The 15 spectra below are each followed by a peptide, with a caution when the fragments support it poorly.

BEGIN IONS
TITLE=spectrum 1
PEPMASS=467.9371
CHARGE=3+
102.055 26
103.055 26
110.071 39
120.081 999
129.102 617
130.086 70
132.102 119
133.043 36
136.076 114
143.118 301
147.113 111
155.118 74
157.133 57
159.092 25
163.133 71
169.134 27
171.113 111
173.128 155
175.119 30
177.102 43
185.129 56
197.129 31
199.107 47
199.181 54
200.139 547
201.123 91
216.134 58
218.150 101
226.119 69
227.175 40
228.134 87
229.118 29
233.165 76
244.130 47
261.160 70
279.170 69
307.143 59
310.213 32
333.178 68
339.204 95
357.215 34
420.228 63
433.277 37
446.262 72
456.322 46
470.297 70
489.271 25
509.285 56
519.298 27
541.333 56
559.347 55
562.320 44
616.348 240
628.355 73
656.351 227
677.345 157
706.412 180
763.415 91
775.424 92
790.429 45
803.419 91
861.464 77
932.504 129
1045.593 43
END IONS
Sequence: (+57.02)-VSILAAIDEASKK
Probability: 70%
Neutral mass: 1400.789 Da
Fragment ions: y1 at 147.113, y4 at 433.277, y5 at 562.320, y6 at 677.345, y7 at 790.429, y8 at 861.464, y9 at 932.504, y10 at 1045.593, b2 at 244.130, b3 at 357.215, b4 at 470.297, b5 at 541.333, b12++ at 628.355, y1-NH3 at 130.086, b2-H2O at 226.119, b3-H2O at 339.204, a1 at 129.102, a2 at 216.134, Imm-E at 102.055

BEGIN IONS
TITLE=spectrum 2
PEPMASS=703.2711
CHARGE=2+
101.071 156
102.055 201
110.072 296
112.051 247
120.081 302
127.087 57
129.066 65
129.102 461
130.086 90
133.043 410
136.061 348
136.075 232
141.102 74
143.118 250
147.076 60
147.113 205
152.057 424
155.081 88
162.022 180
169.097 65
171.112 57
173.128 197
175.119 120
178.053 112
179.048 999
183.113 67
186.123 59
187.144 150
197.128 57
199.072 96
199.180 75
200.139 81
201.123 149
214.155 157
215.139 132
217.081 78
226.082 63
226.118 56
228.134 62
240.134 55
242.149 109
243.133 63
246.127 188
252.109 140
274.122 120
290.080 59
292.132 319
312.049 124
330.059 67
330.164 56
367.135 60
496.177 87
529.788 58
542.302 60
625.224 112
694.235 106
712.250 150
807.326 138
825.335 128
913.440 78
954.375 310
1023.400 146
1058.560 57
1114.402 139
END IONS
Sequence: NHDEESLEC(+57.02)LC(+57.02)
Probability: 99%
Explained intensity: 38%
Neutral mass: 1404.528 Da
Fragment ions: y1 at 179.048, y2 at 292.132, b2 at 252.109, b3 at 367.135, b4 at 496.177, b5 at 625.224, b6 at 712.250, b7 at 825.335, b8 at 954.375, b9 at 1114.402, y2-H2O at 274.122, b6-H2O at 694.235, b7-H2O at 807.326, int(ESL) at 330.164, Imm-E at 102.055, Imm-H at 110.072, Imm-C(cam) at 133.043

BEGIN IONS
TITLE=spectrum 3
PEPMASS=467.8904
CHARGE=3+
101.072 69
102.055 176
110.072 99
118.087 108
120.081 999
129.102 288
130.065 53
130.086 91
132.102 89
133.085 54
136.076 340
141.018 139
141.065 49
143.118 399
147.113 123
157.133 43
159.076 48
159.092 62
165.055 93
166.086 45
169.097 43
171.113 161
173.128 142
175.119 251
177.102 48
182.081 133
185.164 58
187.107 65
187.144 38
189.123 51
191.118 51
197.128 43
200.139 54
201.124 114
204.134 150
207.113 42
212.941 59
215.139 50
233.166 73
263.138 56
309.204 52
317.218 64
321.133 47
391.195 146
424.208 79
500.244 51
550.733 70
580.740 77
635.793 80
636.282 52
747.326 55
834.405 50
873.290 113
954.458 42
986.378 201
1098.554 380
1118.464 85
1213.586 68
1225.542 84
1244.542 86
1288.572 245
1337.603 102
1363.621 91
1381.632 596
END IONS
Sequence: LGIFGDTEDVLGK with a calcium ion in place of two protons (+37.947 Da); the site is not settled
Probability: 90%
Neutral mass: 1400.649 Da
Fragment ions: y1 at 147.113, y2 at 204.134, y3 at 317.218, y10 at 1118.464, y12 at 1288.572, b2 at 171.113, b9 at 986.378, y1-H2O at 129.102, y1-NH3 at 130.086, y2-NH3 at 187.107, y10-H2O++ at 550.733, y12-NH3++ at 636.282, a2 at 143.118, Imm-F at 120.081

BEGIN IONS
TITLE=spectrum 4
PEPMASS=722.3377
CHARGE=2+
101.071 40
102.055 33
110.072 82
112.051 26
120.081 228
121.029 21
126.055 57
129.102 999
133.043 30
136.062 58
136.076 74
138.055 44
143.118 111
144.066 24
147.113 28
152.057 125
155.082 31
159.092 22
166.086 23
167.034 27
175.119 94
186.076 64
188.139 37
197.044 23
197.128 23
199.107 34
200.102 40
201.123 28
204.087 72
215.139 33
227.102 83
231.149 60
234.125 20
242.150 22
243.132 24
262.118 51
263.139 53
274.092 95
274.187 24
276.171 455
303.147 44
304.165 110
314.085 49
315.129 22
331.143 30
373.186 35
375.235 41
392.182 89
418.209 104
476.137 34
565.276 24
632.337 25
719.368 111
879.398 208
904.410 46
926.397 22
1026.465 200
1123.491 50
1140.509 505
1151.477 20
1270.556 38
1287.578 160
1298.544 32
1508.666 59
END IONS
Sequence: (+57.02)-VFNFC(+57.02)SQETVR
Probability: 80%
Neutral mass: 1442.661 Da
Fragment ions: y1 at 175.119, y2 at 274.187, y3 at 375.235, y5 at 632.337, y6 at 719.368, y7 at 879.398, y8 at 1026.465, y9 at 1140.509, y10 at 1287.578, b2 at 304.165, b3 at 418.209, b4 at 565.276, y9-NH3 at 1123.491, y10-NH3 at 1270.556, a1 at 129.102, a2 at 276.171, int(TV) at 201.123, int(FN-CO) at 234.125, int(FN) at 262.118, Imm-Q at 101.071, Imm-E at 102.055, Imm-F at 120.081, Imm-C(cam) at 133.043

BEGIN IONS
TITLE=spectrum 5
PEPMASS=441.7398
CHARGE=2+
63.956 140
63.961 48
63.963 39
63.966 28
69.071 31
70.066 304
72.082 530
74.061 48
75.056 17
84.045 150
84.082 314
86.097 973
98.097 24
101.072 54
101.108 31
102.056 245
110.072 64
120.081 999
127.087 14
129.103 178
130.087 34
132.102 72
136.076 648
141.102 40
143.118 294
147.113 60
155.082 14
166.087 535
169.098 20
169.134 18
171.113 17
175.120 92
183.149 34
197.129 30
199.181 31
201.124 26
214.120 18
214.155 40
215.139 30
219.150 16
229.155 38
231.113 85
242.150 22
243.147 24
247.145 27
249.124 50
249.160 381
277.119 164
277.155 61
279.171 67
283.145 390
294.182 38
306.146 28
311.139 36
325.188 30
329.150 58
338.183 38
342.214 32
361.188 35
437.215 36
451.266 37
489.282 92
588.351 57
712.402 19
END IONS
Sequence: KNVFVEF
Probability: 60%
Neutral mass: 881.465 Da
Fragment ions: y1 at 166.087, b2 at 243.147, b3 at 342.214, b4 at 489.282, b5 at 588.351, y2-H2O at 277.119, b3-NH3 at 325.188, a1 at 101.108, int(NVF) at 361.188, Imm-V at 72.082, Imm-E-H2O at 84.045, Imm-K-NH3 at 84.082, Imm-E at 102.056, Imm-F at 120.081

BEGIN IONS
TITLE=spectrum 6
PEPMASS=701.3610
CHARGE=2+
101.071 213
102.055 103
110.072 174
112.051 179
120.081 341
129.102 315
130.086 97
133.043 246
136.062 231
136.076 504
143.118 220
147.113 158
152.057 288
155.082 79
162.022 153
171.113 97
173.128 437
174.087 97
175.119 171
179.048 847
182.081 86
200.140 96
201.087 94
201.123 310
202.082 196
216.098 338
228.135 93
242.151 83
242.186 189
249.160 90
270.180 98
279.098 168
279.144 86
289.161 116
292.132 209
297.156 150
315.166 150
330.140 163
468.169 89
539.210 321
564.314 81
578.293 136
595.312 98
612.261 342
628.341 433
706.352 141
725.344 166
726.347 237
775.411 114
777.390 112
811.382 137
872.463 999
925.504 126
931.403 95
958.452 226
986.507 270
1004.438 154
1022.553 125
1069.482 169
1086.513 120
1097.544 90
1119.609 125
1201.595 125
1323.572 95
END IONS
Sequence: SISQNPFPIENR
Probability: 99%
Explained intensity: 30%
Neutral mass: 1400.707 Da
Fragment ions: y1 at 175.119, y2 at 289.161, y5 at 628.341, y6 at 775.411, y7 at 872.463, y8 at 986.507, y10 at 1201.595, b2 at 201.123, y9-NH3 at 1097.544, a2 at 173.128, int(SQN) at 330.140, Imm-Q at 101.071, Imm-E at 102.055, Imm-F at 120.081

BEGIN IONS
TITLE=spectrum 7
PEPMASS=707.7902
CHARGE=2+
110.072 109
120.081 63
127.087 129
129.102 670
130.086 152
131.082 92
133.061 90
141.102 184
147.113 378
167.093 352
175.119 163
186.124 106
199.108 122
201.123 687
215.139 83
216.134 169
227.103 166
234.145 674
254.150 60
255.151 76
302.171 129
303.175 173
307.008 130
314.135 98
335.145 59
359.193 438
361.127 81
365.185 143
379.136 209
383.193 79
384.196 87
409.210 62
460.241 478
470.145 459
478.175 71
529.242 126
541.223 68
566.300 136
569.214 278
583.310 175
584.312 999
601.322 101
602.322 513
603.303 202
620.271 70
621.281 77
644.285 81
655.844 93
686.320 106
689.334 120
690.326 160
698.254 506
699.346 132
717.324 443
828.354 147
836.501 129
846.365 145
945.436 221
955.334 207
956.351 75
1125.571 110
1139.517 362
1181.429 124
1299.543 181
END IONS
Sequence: DC(+57.02)H(+57.02)VEPC(+57.02)PESK
Probability: 85%
Explained intensity: 45%
Neutral mass: 1413.566 Da
Fragment ions: y1 at 147.113, y2 at 234.145, y4 at 460.241, y5 at 620.271, y6 at 717.324, y7 at 846.365, y8 at 945.436, y9 at 1139.517, y10 at 1299.543, b3 at 470.145, b4 at 569.214, b5 at 698.254, b7 at 955.334, b7++ at 478.175, b9 at 1181.429, y1-H2O at 129.102, y1-NH3 at 130.086, y2-H2O at 216.134, y7-H2O at 828.354, int(PES) at 314.135, Imm-H at 110.072

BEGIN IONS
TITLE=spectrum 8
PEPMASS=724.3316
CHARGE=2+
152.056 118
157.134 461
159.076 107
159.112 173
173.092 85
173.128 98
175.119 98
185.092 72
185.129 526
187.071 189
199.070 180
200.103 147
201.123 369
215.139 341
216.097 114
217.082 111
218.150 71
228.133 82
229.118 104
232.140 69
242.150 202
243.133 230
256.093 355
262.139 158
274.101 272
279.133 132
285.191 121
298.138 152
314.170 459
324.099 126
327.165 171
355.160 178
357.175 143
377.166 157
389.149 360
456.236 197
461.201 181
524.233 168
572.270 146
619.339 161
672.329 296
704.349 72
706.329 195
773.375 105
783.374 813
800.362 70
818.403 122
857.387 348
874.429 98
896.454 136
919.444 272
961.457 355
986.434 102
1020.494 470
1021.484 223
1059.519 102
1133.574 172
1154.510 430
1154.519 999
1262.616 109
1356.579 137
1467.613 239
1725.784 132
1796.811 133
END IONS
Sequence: DLC(+57.02)YIPNHSNSK
Probability: 40%
Neutral mass: 1446.649 Da
Fragment ions: y5 at 572.270, y7 at 783.374, y8 at 896.454, y9 at 1059.519, b2 at 229.118, b3 at 389.149, a2 at 201.123

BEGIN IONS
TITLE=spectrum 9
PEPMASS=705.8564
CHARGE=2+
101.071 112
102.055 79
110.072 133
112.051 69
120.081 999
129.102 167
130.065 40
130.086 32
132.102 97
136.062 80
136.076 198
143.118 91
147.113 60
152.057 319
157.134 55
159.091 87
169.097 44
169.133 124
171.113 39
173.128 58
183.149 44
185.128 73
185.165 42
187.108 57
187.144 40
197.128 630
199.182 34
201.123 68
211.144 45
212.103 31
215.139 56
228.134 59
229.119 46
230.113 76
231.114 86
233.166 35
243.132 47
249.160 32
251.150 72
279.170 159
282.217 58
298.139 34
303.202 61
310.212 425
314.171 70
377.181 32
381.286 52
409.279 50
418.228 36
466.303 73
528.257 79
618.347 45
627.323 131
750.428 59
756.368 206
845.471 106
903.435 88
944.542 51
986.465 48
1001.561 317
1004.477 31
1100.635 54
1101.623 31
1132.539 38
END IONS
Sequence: HLNYVEFTQFL
Probability: 99%
Explained intensity: 37%
Neutral mass: 1409.698 Da
Fragment ions: y1 at 132.102, y2 at 279.170, b2 at 251.150, b4 at 528.257, b5 at 627.323, b6 at 756.368, b7 at 903.435, b8 at 1004.477, b9 at 1132.539, b8-H2O at 986.465, int(NYV) at 377.181, Imm-Q at 101.071, Imm-E at 102.055, Imm-H at 110.072, Imm-F at 120.081, Imm-Y at 136.076

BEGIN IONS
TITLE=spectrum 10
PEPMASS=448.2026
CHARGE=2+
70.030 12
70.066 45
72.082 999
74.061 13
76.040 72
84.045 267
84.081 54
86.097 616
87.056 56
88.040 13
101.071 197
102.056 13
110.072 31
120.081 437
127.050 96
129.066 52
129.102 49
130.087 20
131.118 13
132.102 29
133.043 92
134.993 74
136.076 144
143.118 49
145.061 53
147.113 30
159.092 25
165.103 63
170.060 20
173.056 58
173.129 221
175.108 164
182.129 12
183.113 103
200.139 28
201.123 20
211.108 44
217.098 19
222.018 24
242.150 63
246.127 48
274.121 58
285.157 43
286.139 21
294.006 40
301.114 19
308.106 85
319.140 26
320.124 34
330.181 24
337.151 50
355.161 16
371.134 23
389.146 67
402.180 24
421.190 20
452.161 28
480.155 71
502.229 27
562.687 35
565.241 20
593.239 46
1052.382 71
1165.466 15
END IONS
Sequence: GDFC(+57.02)IQVG
Probability: 80%
Neutral mass: 894.391 Da
Fragment ions: y1 at 76.040, y2 at 175.108, b2 at 173.056, b3 at 320.124, b4 at 480.155, b5 at 593.239, y3-H2O at 285.157, y3-NH3 at 286.139, a2 at 145.061, a4 at 452.161, a5 at 565.241, int(IQ) at 242.150, int(C(+57.02)I-CO) at 246.127, int(C(+57.02)I) at 274.121, int(FC(+57.02)) at 308.106, int(C(+57.02)IQ) at 402.180, int(FC(+57.02)I) at 421.190, Imm-V at 72.082, Imm-Q-NH3 at 84.045, Imm-L/I at 86.097, Imm-D at 88.040, Imm-Q at 101.071, Imm-F at 120.081, Imm-C(cam) at 133.043

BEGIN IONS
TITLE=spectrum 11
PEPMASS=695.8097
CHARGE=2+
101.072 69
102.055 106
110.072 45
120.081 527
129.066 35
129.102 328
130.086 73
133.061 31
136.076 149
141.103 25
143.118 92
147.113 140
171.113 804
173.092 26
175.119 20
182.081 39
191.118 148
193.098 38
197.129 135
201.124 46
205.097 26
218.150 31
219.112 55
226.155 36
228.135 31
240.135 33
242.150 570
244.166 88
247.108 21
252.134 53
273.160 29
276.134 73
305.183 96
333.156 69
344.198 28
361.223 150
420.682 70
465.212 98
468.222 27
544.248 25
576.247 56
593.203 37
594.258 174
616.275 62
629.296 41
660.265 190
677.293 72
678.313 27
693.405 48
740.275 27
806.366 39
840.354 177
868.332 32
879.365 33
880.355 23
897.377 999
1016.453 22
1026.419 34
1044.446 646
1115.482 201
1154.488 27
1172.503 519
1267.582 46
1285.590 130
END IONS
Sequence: IGAFGYM(+57.02)EC(+57.02)SAK
Probability: 65%
Neutral mass: 1389.605 Da
Fragment ions: y1 at 147.113, y2 at 218.150, y3 at 305.183, y4 at 465.212, y5 at 594.258, b2 at 171.113, b3 at 242.150, y1-H2O at 129.102, y1-NH3 at 130.086, y2-NH3 at 201.124, y5-H2O at 576.247, a2 at 143.118, int(GAF) at 276.134, int(GAFG) at 333.156, Imm-E at 102.055, Imm-F at 120.081, Imm-Y at 136.076

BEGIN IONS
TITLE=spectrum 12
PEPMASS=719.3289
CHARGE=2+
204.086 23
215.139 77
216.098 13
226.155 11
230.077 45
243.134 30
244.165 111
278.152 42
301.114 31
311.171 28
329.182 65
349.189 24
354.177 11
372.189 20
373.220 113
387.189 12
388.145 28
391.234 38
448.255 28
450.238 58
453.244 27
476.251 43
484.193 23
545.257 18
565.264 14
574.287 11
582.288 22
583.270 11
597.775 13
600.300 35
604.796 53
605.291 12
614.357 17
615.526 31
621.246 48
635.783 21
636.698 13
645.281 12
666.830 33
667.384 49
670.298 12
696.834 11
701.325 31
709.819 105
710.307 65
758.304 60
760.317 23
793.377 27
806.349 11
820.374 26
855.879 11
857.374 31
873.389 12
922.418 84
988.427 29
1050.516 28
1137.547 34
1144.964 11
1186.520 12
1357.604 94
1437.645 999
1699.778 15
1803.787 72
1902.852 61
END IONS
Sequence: (+57.02)-GDASKEDIDTAMK
Probability: 65%
Could also be: GD(+57.02)ASKEDIDTAMK, probability 10%
The doubt is over which residue is modified.
Neutral mass: 1436.643 Da
Fragment ions under the best match: y2 at 278.152, y3 at 349.189, y4 at 450.238, y5 at 565.264, y7 at 793.377, y8 at 922.418, y9 at 1050.516, y10 at 1137.547, y11++ at 604.796, b2 at 230.077, b3 at 301.114, b4 at 388.145, b6 at 645.281, b7 at 760.317, b8 at 873.389, b9 at 988.427, p at 1437.645

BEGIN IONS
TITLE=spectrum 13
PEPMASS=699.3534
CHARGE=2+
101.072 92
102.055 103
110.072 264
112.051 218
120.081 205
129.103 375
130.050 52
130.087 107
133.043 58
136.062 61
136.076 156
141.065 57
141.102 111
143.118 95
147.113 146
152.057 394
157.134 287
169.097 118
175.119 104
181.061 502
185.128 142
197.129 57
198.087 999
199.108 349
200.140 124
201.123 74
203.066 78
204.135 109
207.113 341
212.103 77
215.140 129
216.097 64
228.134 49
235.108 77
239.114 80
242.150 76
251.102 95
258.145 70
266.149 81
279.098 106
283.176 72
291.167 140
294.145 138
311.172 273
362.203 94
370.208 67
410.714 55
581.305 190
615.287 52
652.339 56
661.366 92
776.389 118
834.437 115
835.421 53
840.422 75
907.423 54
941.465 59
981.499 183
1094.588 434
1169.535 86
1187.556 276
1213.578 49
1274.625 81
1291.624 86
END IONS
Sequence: ALGTNTSTAPNHTL
Probability: 90%
Explained intensity: 15%
Neutral mass: 1396.692 Da
Fragment ions: y3 at 370.208, y5 at 581.305, y6 at 652.339, y8 at 840.422, y9 at 941.465, y12 at 1213.578, b2 at 185.128, b3 at 242.150, y2-H2O at 215.140, a2 at 157.134, Imm-H at 110.072

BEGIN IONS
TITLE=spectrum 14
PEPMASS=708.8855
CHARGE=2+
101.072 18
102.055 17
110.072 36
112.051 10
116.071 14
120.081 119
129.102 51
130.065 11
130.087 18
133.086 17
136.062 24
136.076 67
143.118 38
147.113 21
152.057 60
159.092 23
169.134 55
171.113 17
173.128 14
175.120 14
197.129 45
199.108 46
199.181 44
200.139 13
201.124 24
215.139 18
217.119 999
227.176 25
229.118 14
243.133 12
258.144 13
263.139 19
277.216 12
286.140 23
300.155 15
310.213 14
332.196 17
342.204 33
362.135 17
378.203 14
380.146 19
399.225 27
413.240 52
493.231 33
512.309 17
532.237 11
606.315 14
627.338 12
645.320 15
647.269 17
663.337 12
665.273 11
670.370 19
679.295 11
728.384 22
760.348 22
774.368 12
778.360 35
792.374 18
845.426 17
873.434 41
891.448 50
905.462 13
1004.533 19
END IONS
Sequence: LLDAVDTYIPVPT
Probability: 99%
Explained intensity: 70%
Neutral mass: 1415.756 Da
Fragment ions: y2 at 217.119, y8 at 905.462, b2 at 227.176, b3 at 342.204, b4 at 413.240, b5 at 512.309, b6 at 627.338, b7 at 728.384, b8 at 891.448, b9 at 1004.533, y1-H2O at 102.055, y2-H2O at 199.108, b8-H2O at 873.434, a2 at 199.181, int(AV-CO) at 143.118, int(PV-CO) at 169.134, int(AV) at 171.113, int(PV) at 197.129, int(LD-CO) at 201.124, int(LD) at 229.118, int(DAV) at 286.140, int(LDA) at 300.155, int(IPV) at 310.213, int(DTY-H2O) at 362.135, int(TYI) at 378.203, int(DTY) at 380.146, int(LDAV) at 399.225, int(DTYI) at 493.231, Imm-Y at 136.076

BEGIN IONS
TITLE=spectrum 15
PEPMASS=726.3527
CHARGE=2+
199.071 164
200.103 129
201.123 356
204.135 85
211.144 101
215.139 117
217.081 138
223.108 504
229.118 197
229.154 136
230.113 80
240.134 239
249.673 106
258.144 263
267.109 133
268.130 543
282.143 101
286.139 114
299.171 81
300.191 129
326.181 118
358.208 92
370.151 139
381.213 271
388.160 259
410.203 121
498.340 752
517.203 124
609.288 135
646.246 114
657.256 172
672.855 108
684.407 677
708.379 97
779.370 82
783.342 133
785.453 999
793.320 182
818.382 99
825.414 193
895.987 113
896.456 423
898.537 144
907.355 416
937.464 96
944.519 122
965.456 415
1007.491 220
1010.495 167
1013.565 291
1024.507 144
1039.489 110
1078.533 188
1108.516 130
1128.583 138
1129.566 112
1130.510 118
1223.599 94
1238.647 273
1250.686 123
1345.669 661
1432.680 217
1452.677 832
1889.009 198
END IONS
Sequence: EVAQQAVDADVHAV
Probability: 75%
Neutral mass: 1450.691 Da
Fragment ions: y3 at 326.181, y8 at 825.414, y9 at 896.456, y10 at 1024.507, y12 at 1223.599, b2 at 229.118, y10-NH3 at 1007.491, b3-H2O at 282.143, b4-H2O at 410.203, b6-H2O at 609.288, b7-H2O at 708.379, b11-H2O at 1108.516, a2 at 201.123

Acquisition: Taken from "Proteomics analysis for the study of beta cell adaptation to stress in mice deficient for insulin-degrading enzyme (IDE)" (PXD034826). The analysed material came from Mus musculus. The study asks how deficiency of insulin-degrading enzyme (IDE) affects protein homeostasis and the unfolded protein response in pancreatic beta cells. Islets from three IDE knockout and three wild-type non-obese diabetic (NOD) mice were compared by label-free proteomics, each sample injected three times. Islets (~100 per mouse) lysed in RIPA, ethanol-precipitated, reduced/alkylated (TCEP/CAA), trypsin digested; nanoLC on 50 cm C18 column, 180 min gradient, Q Exactive Plus, top-10 data-dependent HCD, triplicate injections. The proteins underwent trypsin digestion. Where isotope peaks gave a fragment's charge, it was converted to its singly charged m/z.